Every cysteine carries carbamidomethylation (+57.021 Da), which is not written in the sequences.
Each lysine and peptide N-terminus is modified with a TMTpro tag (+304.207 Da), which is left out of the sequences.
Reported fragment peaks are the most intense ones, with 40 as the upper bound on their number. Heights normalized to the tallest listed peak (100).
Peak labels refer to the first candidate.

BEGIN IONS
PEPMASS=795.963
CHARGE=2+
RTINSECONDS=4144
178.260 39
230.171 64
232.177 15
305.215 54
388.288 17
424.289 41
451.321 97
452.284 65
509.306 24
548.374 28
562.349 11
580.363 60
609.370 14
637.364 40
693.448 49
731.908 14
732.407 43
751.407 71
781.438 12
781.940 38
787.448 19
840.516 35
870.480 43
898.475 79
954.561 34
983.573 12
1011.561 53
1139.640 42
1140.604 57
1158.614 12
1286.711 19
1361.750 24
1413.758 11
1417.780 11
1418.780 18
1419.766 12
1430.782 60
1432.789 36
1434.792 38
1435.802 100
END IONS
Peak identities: y1+ = 451.321, b5+ = 898.475, b4+ = 751.407, b1+ = 452.284, y2+ = 580.363, b7+ = 1140.604, cleaved tag = 305.215, b6+ = 1011.561, y3+ = 693.448, a5+ = 870.480, y7+ = 1139.640, a1+ = 424.289, b3+ = 637.364, y4+ = 840.516, y5+ = 954.561, b2+ = 509.306, precursor-NH3++ = 787.448, a3+ = 609.370, y2-H2O+ = 562.349
Top candidate: FGQNFLEK
Confidence: very strong
Elemental formula: C62[13C]14H117N13[15N]4O19; Matched intensity: 59%; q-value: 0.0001; Protein match: Sarcalumenin (Srl, Q7TQ48); Protein positions: 164-171; Protein's organism: Mus musculus; Residues the ladder does not order: none

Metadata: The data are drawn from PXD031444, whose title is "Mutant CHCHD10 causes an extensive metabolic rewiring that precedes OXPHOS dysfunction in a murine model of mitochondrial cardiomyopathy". Organism(s): Mus musculus. Sample details: material: heart. Enzyme: trypsin. Fragmentation: HCD; instrument: Orbitrap Fusion Lumos.